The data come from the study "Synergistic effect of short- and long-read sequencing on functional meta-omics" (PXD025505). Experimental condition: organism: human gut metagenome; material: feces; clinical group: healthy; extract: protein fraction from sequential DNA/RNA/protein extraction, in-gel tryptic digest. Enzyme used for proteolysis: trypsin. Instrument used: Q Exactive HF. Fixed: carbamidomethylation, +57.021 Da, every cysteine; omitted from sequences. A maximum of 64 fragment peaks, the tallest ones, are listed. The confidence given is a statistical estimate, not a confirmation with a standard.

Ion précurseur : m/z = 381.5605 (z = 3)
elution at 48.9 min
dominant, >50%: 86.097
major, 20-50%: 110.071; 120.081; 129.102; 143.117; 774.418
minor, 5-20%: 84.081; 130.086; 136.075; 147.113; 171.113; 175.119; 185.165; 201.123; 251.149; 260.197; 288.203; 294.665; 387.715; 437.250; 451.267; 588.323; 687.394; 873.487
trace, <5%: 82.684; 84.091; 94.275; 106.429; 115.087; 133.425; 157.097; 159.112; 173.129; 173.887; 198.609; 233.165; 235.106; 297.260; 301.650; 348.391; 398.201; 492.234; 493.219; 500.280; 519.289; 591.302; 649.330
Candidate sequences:
1. VGLVSVHLYR 0.98
Calculated mass: 1141.6608 Da; Intensity explained: 62%; Cleavages seen: 7 of 9; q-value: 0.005
Fragment annotation:
imm. L/I	86.097
int(GL-CO)	143.117
a2+	129.102
y6+	774.418
imm. H	110.071
y4+	588.323
y4++	294.665
int(GL)	171.113
y1+	175.119
y3+	451.267
y5+	687.394
y7++	437.250
y6++	387.715
int(HL)	251.149
imm. Y	136.075
y7+	873.487
b2+	157.097